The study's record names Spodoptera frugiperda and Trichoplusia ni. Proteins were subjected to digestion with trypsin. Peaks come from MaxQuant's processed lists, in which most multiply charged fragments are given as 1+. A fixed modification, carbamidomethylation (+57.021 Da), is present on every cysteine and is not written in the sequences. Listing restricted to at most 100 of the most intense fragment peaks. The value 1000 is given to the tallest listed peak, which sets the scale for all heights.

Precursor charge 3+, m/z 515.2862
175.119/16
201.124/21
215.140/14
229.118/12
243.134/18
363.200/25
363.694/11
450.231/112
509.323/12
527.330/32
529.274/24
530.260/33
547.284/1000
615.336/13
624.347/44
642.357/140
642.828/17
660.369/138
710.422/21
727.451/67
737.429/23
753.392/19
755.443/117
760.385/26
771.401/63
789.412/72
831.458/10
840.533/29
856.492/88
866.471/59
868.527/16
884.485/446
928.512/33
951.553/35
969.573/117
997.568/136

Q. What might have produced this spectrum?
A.
- RKLEDLELPSTSR (99%)

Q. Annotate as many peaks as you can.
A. y5 (547.284) | b7 (884.485) | b5 (642.357) | y6 (660.369) | b8 (997.568) | a8 (969.573) | b6 (755.443) | y4 (450.231) | a7 (856.492) | y7 (789.412) | a6 (727.451) | y7-H2O (771.401) | b7-H2O (866.471) | b5-H2O (624.347) | y5-NH3 (530.260) | b4 (527.330) | y3 (363.200) | y5-H2O (529.274) | b6-H2O (737.429) | int(DL-CO) (201.124) | int(LE) (243.134) | y1 (175.119) | int(LE-CO) (215.140) | int(DL) (229.118) | b4-H2O (509.323)

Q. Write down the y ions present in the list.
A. y1, y3, y4, y5, y6 and y7.

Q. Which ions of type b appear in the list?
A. b4, b5, b6, b7 and b8.

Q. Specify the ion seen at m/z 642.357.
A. m/z 642.357 is assigned as b5, that is, the first 5 residues (RKLED), charge 1+.